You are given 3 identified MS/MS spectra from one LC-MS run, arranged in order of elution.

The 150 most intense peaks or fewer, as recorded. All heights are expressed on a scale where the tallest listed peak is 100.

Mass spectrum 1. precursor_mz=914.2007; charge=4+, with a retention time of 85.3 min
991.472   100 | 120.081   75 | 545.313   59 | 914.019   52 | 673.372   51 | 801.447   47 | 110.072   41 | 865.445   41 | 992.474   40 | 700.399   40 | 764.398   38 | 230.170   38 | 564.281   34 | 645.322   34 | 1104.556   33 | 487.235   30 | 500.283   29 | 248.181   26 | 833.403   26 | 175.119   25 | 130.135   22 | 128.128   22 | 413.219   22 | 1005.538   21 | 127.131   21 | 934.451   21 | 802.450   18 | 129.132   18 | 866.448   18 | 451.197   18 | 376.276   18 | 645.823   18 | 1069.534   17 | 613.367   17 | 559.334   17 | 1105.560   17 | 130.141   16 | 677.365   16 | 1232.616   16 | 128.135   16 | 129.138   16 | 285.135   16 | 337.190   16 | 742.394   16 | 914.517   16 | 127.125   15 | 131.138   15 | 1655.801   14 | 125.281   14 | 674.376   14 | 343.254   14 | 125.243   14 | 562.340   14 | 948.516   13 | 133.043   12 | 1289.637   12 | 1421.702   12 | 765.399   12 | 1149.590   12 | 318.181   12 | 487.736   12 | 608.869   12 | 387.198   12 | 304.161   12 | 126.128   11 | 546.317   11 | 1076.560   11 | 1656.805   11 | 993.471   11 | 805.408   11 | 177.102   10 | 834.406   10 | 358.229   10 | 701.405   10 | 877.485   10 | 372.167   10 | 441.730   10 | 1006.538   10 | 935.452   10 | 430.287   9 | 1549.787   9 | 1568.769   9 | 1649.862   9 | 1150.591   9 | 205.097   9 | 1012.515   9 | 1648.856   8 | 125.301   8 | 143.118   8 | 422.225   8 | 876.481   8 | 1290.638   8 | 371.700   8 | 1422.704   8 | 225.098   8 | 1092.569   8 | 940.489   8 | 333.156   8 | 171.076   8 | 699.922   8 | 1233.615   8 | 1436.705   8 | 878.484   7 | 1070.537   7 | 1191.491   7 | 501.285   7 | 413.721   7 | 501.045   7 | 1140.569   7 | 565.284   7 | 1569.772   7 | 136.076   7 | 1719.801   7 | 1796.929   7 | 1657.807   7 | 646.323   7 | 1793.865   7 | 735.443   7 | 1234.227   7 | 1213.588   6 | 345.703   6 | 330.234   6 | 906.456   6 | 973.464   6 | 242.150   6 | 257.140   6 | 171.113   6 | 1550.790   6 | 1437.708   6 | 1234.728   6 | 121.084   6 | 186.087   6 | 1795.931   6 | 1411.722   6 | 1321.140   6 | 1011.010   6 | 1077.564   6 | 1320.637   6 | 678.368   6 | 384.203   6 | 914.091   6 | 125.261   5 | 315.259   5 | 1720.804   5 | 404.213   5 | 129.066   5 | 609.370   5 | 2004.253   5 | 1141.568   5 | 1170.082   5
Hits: {"(+229.16)-LSDQC(+57.02)TGLQGFLVFHSFGGGTGSGFTSLLM(+15.99)ER picked at isotope +2": "99%"}
Order taken from the database: S16-T21, G22-S23
Peaks accounted for: 175.119 -> y1, 304.161 -> y2, 451.197 -> y3, 564.281 -> y4, 677.365 -> y5, 764.398 -> y6, 865.445 -> y7, 1012.515 -> y8, 1069.534 -> y9, 1213.588 -> y11, 1719.801 -> y17, 343.254 -> b1, 430.287 -> b2, 545.313 -> b3, 673.372 -> b4, 833.403 -> b5, 934.451 -> b6, 991.472 -> b7, 1104.556 -> b8, 1232.616 -> b9, 1289.637 -> b10, 1436.705 -> b11, 1549.787 -> b12, 1648.856 -> b13, 1795.931 -> b14, 1320.637 -> b24^2+, 387.198 -> y3-CH4SO, 500.283 -> y4-CH4SO, 613.367 -> y5-CH4SO, 700.399 -> y6-CH4SO, 801.447 -> y7-CH4SO, 948.516 -> y8-CH4SO, 1005.538 -> y9-CH4SO, 1092.569 -> y10-CH4SO, 1149.590 -> y11-CH4SO, 1421.702 -> y15-CH4SO, 1568.769 -> y16-CH4SO, 1655.801 -> y17-CH4SO, 973.464 -> b7-H2O, 315.259 -> a1, 805.408 -> a5, 906.456 -> a6, 1076.560 -> a8, 143.118 -> GL-CO internal, 171.113 -> GL internal, 177.102 -> GF-CO internal, 186.087 -> QG internal, 205.097 -> GF internal, 225.098 -> HS internal, 242.150 -> LQ internal, 257.140 -> FH-CO internal, 285.135 -> FH internal, 318.181 -> GFL internal, 333.156 -> QGF internal, 372.167 -> FHS internal, 384.203 -> VFH internal, 110.072 -> H immonium, 120.081 -> F immonium, 133.043 -> C(cam) immonium, 230.170 -> intact tag, 126.128 -> tag reporter, 127.125 -> tag reporter, 127.131 -> tag reporter, 128.128 -> tag reporter, 128.135 -> tag reporter, 129.132 -> tag reporter, 129.138 -> tag reporter, 130.135 -> tag reporter, 130.141 -> tag reporter, 131.138 -> tag reporter, 121.084 -> F immonium M+1, 501.285 -> y4-CH4SO M+1, 546.317 -> b3 M+1, 565.284 -> y4 M+1, 674.376 -> b4 M+1, 678.368 -> y5 M+1, 701.405 -> y6-CH4SO M+1, 765.399 -> y6 M+1, 802.450 -> y7-CH4SO M+1, 834.406 -> b5 M+1, 866.448 -> y7 M+1, 935.452 -> b6 M+1, 992.474 -> b7 M+1, 993.471 -> b7 M+2, 1006.538 -> y9-CH4SO M+1, 1070.537 -> y9 M+1, 1077.564 -> a8 M+1, 1105.560 -> b8 M+1, 1150.591 -> y11-CH4SO M+1, 1233.615 -> b9 M+1, 1290.638 -> b10 M+1, 1321.140 -> b24^2+ M+1, 1422.704 -> y15-CH4SO M+1, 1437.708 -> b11 M+1, 1550.790 -> b12 M+1, 1569.772 -> y16-CH4SO M+1, 1649.862 -> b13 M+1, 1656.805 -> y17-CH4SO M+1, 1657.807 -> y17-CH4SO M+2, 1720.804 -> y17 M+1, 1796.929 -> b14 M+1

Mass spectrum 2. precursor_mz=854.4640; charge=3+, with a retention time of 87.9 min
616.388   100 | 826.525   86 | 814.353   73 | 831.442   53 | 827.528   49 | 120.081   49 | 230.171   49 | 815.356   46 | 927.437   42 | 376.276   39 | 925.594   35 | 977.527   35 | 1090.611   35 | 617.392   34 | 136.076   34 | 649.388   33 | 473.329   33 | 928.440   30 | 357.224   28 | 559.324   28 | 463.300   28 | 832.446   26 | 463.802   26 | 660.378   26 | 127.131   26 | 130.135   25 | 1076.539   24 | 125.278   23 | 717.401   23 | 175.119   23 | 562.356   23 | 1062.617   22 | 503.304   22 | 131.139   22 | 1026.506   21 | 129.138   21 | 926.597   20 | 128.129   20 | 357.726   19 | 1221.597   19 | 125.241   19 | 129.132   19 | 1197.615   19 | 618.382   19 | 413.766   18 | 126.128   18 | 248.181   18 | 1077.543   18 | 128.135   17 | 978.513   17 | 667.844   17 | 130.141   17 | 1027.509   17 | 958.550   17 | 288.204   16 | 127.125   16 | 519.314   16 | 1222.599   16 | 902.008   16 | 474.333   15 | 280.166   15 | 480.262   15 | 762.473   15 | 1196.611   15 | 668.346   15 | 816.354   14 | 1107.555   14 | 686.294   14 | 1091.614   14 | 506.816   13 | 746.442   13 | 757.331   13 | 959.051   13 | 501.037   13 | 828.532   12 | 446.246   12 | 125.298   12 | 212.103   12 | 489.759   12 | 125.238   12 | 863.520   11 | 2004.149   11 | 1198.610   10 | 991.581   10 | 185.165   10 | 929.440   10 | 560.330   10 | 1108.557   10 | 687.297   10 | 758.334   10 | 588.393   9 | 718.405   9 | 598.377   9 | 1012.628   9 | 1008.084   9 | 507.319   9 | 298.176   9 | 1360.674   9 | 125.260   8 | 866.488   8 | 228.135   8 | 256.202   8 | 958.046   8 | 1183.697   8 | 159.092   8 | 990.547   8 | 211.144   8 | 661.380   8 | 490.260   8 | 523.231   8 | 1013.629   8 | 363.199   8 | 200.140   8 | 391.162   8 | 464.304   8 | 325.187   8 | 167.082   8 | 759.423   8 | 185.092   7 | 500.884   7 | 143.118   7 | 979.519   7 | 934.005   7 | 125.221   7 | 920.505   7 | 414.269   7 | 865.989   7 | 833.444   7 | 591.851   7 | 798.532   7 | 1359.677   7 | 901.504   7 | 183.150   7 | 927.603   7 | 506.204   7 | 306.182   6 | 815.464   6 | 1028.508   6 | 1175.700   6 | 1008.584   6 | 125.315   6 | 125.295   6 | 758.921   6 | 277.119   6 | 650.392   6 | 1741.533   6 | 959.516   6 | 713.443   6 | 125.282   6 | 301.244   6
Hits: {"(+229.16)-VSSLPLVSSTYGLVLGAYC(+57.02)STR picked at isotope +2": "99%"}
Order taken from the database: V1-S3, S9-T10, G12-L13, S20-T21
Peaks accounted for: 175.119 -> y1, 363.199 -> y3, 523.231 -> y4, 686.294 -> y5, 757.331 -> y6, 814.353 -> y7, 927.437 -> y8, 1026.506 -> y9, 1196.611 -> y11, 1359.677 -> y12, 503.304 -> b3, 616.388 -> b4, 713.443 -> b5, 826.525 -> b6, 925.594 -> b7, 1012.628 -> b8, 506.204 -> y4-NH3, 1107.555 -> y21-NH3^2+, 598.377 -> b4-H2O, 301.244 -> a1, 588.393 -> a4, 798.532 -> a6, 280.166 -> SLP-H2O internal, 298.176 -> SLP internal, 136.076 -> Y immonium, 230.171 -> intact tag, 126.128 -> tag reporter, 127.125 -> tag reporter, 127.131 -> tag reporter, 128.129 -> tag reporter, 128.135 -> tag reporter, 129.132 -> tag reporter, 129.138 -> tag reporter, 130.135 -> tag reporter, 130.141 -> tag reporter, 131.139 -> tag reporter, 617.392 -> b4 M+1, 687.297 -> y5 M+1, 758.334 -> y6 M+1, 815.356 -> y7 M+1, 816.354 -> y7 M+2, 827.528 -> b6 M+1, 828.532 -> b6 M+2, 926.597 -> b7 M+1, 927.603 -> b7 M+2, 928.440 -> y8 M+1, 929.440 -> y8 M+2, 1013.629 -> b8 M+1, 1027.509 -> y9 M+1, 1028.508 -> y9 M+2, 1197.615 -> y11 M+1, 1198.610 -> y11 M+2, 1360.674 -> y12 M+1

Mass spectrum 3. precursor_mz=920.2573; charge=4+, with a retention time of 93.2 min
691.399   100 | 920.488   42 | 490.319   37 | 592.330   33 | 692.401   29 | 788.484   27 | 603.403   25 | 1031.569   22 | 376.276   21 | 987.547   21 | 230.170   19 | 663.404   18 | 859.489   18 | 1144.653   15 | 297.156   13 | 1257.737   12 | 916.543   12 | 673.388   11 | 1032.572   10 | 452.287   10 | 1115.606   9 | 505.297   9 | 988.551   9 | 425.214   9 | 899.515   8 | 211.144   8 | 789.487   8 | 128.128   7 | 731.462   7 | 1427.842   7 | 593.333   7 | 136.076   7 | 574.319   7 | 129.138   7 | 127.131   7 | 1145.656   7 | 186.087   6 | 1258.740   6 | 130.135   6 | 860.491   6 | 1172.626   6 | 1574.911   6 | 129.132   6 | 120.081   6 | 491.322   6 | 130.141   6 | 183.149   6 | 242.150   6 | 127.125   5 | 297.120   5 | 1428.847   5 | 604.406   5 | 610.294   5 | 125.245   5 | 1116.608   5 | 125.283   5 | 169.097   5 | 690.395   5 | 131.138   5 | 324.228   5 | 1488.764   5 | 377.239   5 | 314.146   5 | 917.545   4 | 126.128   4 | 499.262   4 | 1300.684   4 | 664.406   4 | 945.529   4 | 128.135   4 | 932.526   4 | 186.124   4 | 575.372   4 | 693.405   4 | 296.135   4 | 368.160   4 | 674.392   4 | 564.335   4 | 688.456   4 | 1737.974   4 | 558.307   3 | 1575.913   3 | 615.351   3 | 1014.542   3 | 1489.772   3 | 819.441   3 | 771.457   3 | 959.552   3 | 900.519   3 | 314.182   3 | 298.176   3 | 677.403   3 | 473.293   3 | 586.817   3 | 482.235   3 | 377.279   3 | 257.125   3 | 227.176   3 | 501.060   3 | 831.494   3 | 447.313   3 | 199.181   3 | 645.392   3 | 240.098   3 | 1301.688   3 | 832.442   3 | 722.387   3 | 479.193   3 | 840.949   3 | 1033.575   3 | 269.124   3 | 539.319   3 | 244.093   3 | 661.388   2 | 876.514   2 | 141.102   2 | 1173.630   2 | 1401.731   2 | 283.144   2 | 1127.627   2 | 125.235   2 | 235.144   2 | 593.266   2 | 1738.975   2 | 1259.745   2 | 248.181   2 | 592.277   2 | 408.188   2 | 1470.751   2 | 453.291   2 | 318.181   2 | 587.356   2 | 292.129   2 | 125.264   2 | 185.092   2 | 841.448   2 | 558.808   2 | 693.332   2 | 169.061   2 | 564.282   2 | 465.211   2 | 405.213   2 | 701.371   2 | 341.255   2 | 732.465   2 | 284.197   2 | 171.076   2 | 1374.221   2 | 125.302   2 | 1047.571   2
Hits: {"(+229.16)-FQSVPAQQGQTSPLLQYFGILLDQGQLNK(+229.16) picked at isotope +1": "95%"}
Order taken from the database: P5-A6, P13-Q16, G19-I20
Peaks accounted for: 376.276 -> y1, 490.319 -> y2, 603.403 -> y3, 731.462 -> y4, 788.484 -> y5, 916.543 -> y6, 1031.569 -> y7, 1144.653 -> y8, 1257.737 -> y9, 1427.842 -> y11, 1574.911 -> y12, 1737.974 -> y13, 377.239 -> b1, 505.297 -> b2, 592.330 -> b3, 691.399 -> b4, 859.489 -> b6, 987.547 -> b7, 1115.606 -> b8, 1172.626 -> b9, 1300.684 -> b10, 1401.731 -> b11, 1488.764 -> b12, 473.293 -> y2-NH3, 771.457 -> y5-NH3, 899.515 -> y6-NH3, 1014.542 -> y7-NH3, 1127.627 -> y8-NH3, 677.403 -> y10-NH3^2+, 574.319 -> b3-H2O, 673.388 -> b4-H2O, 1470.751 -> b12-H2O, 564.335 -> a3, 663.404 -> a4, 831.494 -> a6, 959.552 -> a7, 141.102 -> PA-CO internal, 169.097 -> PA internal, 183.149 -> PL-CO internal, 185.092 -> SP internal, 186.087 -> QG internal, 199.181 -> LL-CO internal, 211.144 -> PL internal, 227.176 -> LL internal, 242.150 -> LQ internal, 244.093 -> DQ internal, 257.125 -> QQ internal, 284.197 -> GIL internal, 292.129 -> QY internal, 297.156 -> PAQ internal, 298.176 -> SPL internal, 314.146 -> QQG internal, 318.181 -> FGI internal, 324.228 -> PLL internal, 368.160 -> YFG internal, 405.213 -> LQY internal, 425.214 -> PAQQ internal, 452.287 -> PLLQ internal, 482.235 -> PAQQG internal, 610.294 -> PAQQGQ internal, 615.351 -> PLLQY internal, 120.081 -> F immonium, 136.076 -> Y immonium, 230.170 -> intact tag, 126.128 -> tag reporter, 127.125 -> tag reporter, 127.131 -> tag reporter, 128.128 -> tag reporter, 128.135 -> tag reporter, 129.132 -> tag reporter, 129.138 -> tag reporter, 130.135 -> tag reporter, 130.141 -> tag reporter, 131.138 -> tag reporter, 377.279 -> y1 M+1, 453.291 -> PLLQ internal M+1, 491.322 -> y2 M+1, 593.333 -> b3 M+1, 604.406 -> y3 M+1, 664.406 -> a4 M+1, 674.392 -> b4-H2O M+1, 692.401 -> b4 M+1, 693.405 -> b4 M+2, 732.465 -> y4 M+1, 789.487 -> y5 M+1, 860.491 -> b6 M+1, 900.519 -> y6-NH3 M+1, 917.545 -> y6 M+1, 988.551 -> b7 M+1, 1032.572 -> y7 M+1, 1033.575 -> y7 M+2, 1116.608 -> b8 M+1, 1145.656 -> y8 M+1, 1173.630 -> b9 M+1, 1258.740 -> y9 M+1, 1259.745 -> y9 M+2, 1301.688 -> b10 M+1, 1428.847 -> y11 M+1, 1489.772 -> b12 M+1, 1575.913 -> y12 M+1, 1738.975 -> y13 M+1

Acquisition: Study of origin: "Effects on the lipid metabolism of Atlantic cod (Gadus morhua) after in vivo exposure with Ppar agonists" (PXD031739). Source organism: Gadus morhua. Juvenile male Atlantic cod were injected with the Ppar agonists WY-14,643 or GW501516 at low and high dose, or with solvent control. Liver proteomics with TMT 10-plex labelling was used to study effects on lipid metabolism. Proteins were subjected to digestion with trypsin. Mass spectrometer Q Exactive, fragmentation HCD.